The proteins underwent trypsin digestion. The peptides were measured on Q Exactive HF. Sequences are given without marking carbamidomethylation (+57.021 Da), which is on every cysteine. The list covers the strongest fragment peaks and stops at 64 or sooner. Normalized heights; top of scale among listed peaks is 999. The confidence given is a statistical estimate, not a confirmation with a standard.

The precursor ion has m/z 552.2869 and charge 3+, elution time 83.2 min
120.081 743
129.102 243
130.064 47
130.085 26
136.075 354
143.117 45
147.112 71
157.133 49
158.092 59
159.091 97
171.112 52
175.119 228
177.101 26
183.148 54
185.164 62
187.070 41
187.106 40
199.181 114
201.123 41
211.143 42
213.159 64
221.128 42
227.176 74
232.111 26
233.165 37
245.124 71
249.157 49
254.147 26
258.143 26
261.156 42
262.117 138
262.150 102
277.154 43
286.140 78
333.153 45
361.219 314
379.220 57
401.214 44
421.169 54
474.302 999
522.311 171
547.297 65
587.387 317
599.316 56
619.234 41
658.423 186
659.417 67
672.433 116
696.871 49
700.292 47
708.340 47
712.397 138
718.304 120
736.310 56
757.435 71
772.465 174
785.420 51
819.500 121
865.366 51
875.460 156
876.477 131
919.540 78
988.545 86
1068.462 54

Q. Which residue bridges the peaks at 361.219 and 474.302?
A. Delta = 113.083; match: leucine or isoleucine (L/I) (residue mass 113.084).

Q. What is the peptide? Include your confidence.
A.
1. FGTDESVFNAILVSR (99%)

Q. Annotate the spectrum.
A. 120.081 is imm. F; 158.092 is y(1)-NH3; 175.119 is y(1); 177.101 is a(2); 185.164 is LV-CO internal; 187.106 is SV internal; 199.181 is IL-CO internal; 213.159 is LV internal; 227.176 is IL internal; 245.124 is y(2)-NH3; 262.117 is FN internal; 262.150 is y(2); 333.153 is FNA internal; 361.219 is y(3); 421.169 is b(4); 474.302 is y(4); 587.387 is y(5); 619.234 is b(6)-H2O; 658.423 is y(6); 718.304 is b(7)-H2O; 736.310 is b(7); 772.465 is y(7); 865.366 is b(8)-H2O; 919.540 is y(8); 1068.462 is b(10)

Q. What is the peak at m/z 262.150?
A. m/z 262.150: y(2), the last 2 residues (SR), charge 1+.

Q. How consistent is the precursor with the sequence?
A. A theoretical m/z of 552.2860 puts the error at +1.6 ppm.

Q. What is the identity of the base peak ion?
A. Peak m/z 474.302 -> y(4): the last 4 residues (LVSR), charge 1+.